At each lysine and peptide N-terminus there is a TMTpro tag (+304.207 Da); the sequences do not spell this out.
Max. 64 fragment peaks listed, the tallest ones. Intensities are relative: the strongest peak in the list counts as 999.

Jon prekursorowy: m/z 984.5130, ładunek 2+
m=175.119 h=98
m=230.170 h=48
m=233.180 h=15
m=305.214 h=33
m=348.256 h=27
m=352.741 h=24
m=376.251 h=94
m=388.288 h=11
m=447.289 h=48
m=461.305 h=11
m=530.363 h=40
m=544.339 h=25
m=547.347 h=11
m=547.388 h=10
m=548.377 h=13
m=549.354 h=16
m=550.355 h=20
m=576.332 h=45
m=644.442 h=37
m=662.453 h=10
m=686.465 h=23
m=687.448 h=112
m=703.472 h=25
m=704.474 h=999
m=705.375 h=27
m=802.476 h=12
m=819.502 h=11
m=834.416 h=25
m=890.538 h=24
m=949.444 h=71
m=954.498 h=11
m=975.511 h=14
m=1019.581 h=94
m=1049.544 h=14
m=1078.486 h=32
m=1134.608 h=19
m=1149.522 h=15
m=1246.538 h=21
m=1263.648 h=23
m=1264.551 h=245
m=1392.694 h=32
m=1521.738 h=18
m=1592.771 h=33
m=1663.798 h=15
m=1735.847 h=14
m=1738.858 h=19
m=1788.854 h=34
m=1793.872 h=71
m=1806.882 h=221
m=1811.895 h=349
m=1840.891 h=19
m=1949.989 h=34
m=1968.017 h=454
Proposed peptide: AAEEEDEADPKR - 99%
Mods: only the fixed ones
Elemental formula: C70[13C]14H136N18[15N]4O31
Cleavages seen: 10 of 11
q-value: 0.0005
Identified fragments: 175.12 = y1, 305.21 = whole tag, 348.26 = a1, 376.25 = b1, 447.29 = b2, 530.36 = int(PK), 576.33 = b3, 686.47 = y3-H2O, 687.45 = y3-NH3, 704.47 = y3, 705.38 = b4, 802.48 = y4-NH3, 819.50 = y4, 834.42 = b5, 890.54 = y5, 949.44 = b6, 975.51 = p-H2O 2+, 1019.58 = y6, 1078.49 = b7, 1134.61 = y7, 1149.52 = b8, 1246.54 = b9-H2O, 1263.65 = y8, 1264.55 = b9, 1392.69 = y9, 1521.74 = y10, 1592.77 = y11, 1968.02 = p

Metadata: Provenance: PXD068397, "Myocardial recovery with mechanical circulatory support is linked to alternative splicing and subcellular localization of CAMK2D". Source species: Homo sapiens. Proteins were proteolysed with trypsin. Instrument: Q Exactive HF-X. Fragments with a clear isotope pattern were recalculated as singly charged ions.